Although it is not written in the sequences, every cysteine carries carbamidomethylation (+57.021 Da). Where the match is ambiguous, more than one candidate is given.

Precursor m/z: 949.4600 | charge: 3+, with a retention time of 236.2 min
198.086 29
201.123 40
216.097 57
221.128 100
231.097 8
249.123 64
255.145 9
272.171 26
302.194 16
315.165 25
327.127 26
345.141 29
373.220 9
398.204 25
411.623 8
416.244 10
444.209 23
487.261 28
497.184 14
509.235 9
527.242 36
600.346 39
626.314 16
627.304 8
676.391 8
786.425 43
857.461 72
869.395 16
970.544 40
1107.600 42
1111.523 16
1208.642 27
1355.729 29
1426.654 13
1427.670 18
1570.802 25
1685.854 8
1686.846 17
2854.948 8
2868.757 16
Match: SINTEVVACSVDSQFTHLAWINTPR at M+1, 50%; alternatively SINTEVVACSVDSQ[+0.9840]FTHLAWINTPR, 35%
Observed mass: 2845.358 Da (M+1 peak)
Marked peaks (first sequence):
198.086 29 int(NT-H2O)
201.123 40 b2
216.097 57 int(NT)
221.128 100 int(FT-CO)
231.097 8 int(TE)
249.123 64 int(FT)
255.145 9 y2-NH3
272.171 26 y2
302.194 16 n/a
315.165 25 b3
327.127 26 int(NTE-H2O)
345.141 29 int(NTE)
373.220 9 y3
398.204 25 b4-H2O
411.623 8 n/a
416.244 10 n/a
444.209 23 int(NTEV)
487.261 28 y4
497.184 14 n/a
509.235 9 n/a
527.242 36 b5-H2O
600.346 39 y5
626.314 16 b6-H2O
627.304 8 b6-NH3
676.391 8 n/a
786.425 43 y6
857.461 72 y7
869.395 16 n/a
970.544 40 y8
1107.600 42 y9
1111.523 16 n/a
1208.642 27 y10
1355.729 29 y11
1426.654 13 n/a
1427.670 18 n/a
1570.802 25 y13
1685.854 8 n/a
1686.846 17 n/a
2854.948 8 n/a
2868.757 16 n/a

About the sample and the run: Material from Homo sapiens was analysed. Conditions of this sample: material: ectopic endometriotic stromal cells; method: SILAC spike-in standard, Q Exactive LC-MS/MS. Enzymatic digestion was performed using trypsin. Fragmentation = HCD.